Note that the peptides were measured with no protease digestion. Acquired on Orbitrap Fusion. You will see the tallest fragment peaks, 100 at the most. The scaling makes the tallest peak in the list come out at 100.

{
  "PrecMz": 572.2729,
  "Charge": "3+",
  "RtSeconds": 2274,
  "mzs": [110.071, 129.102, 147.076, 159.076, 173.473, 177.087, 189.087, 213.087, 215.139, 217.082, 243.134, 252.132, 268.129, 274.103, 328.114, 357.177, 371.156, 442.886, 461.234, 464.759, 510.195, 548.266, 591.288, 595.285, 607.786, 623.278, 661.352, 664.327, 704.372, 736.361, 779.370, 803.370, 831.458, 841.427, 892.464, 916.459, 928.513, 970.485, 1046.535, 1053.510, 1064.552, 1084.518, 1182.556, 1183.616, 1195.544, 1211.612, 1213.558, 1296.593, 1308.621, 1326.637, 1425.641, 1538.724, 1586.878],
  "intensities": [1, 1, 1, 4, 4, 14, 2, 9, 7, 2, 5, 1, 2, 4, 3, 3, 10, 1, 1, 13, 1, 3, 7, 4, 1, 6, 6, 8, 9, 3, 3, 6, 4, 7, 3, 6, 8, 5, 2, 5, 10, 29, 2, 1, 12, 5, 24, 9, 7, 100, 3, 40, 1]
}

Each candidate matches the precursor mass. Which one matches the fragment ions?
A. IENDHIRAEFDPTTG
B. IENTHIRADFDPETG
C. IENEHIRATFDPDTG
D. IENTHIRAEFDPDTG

(C)
Count the b and y ions that match: 4 for A, 5 for B, 10 for C and 8 for D.

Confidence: 0.99
Assignments:
177.087: y2 +TG
243.134: b2 +IE
357.177: b3 +N
623.278: b5 +EH
736.361: b6 +I
892.464: b7 +R
1064.552: b9 +AT
1211.612: b10 +F
1326.637: b11 +D
1538.724: b13 +PD
159.076: y2-H2O
274.103: y3-H2O
371.156: y4-H2O
1046.535: b9-H2O
1308.621: b11-H2O
215.139: a2
595.285: a5
1183.616: a10
189.087: int. DT-CO
213.087: int. DP
217.082: int. DT
328.114: int. DPD
510.195: int. ENEH
110.071: immonium H